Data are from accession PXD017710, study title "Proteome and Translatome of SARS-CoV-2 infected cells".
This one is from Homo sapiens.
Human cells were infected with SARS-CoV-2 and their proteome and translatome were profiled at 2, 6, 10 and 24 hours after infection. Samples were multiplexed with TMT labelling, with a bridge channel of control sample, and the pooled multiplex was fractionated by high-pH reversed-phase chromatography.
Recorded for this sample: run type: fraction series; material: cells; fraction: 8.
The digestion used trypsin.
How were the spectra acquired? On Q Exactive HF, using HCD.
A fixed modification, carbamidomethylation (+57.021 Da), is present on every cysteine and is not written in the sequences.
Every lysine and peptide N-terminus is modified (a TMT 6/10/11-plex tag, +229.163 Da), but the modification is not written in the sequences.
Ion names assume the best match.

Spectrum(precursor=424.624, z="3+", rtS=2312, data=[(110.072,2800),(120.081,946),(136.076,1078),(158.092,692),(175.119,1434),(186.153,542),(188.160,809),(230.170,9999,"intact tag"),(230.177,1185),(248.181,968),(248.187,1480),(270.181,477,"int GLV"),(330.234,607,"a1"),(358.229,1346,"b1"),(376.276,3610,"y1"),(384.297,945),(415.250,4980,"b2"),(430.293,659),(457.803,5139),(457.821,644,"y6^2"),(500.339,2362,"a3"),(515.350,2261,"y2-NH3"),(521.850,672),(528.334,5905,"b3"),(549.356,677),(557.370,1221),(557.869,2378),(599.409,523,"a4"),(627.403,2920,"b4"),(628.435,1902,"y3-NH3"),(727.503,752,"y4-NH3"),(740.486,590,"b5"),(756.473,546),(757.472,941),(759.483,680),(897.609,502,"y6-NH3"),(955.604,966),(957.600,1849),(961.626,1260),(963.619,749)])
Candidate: QGLVIRK - 99%
Modified residues: only the fixed ones
Chemical formula: C52[13C]8H108N14[15N]2O13
Bond coverage: 6 of 6
Protein match: Villin-1 (VIL1, P09327)
Organism: Homo sapiens
Residues whose order the peaks leave open: none